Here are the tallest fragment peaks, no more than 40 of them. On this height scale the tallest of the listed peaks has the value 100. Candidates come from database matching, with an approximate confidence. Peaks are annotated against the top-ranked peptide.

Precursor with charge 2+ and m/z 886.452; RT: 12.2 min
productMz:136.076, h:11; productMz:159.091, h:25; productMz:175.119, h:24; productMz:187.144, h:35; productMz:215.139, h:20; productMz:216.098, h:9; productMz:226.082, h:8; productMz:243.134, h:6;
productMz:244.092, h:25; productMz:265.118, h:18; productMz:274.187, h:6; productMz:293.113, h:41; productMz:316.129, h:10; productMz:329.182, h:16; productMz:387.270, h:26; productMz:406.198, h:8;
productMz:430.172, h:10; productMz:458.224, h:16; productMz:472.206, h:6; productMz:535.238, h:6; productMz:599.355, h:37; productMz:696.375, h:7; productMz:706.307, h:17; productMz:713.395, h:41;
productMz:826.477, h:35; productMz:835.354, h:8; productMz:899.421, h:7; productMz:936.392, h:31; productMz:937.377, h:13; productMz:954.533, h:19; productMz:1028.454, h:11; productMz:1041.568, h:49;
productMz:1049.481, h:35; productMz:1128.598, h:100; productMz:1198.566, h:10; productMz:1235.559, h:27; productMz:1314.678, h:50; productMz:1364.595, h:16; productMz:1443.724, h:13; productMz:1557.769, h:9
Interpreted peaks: 175.119: y1 +R, 274.187: y2 +V, 387.270: y3 +L, 599.355: y5 +PD, 713.395: y6 +N, 826.477: y7 +I, 954.533: y8 +Q, 1041.568: y9 +S, 1128.598: y10 +S, 1314.678: y11 +W, 1443.724: y12 +E, 1557.769: y13 +N, 215.139: b2 +TL, 329.182: b3 +N, 458.224: b4 +E, 187.144: a2, 216.098: internal SQ, 226.082: internal NE-H2O, 244.092: internal NE, 316.129: internal EW, 430.172: internal NEW, 159.091: W immonium
Peptide call: TLNEWSSQINPDLVR (0.99)
Modifications: none
Bonds covered: 12 of 14
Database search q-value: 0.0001
Observed mass: 1770.889 Da
Apparently also in the isolation window: YEIEWITEYAC(cam)HR (2+, m/z 885.40): 293.113: b2, 406.198: b3, 472.206: y3, 535.238: b4, 706.307: y5, 835.354: y6, 936.392: y7, 1049.481: y8, 1235.559: y9, 1364.595: y10

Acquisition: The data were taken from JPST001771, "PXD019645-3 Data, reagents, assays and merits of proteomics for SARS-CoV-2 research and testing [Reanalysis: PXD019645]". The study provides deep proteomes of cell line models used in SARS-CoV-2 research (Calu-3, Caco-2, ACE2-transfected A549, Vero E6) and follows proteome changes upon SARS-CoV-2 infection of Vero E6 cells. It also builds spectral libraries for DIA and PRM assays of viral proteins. Sample conditions: material: cells. The proteins were cleaved with trypsin. The data come from Orbitrap Fusion Lumos.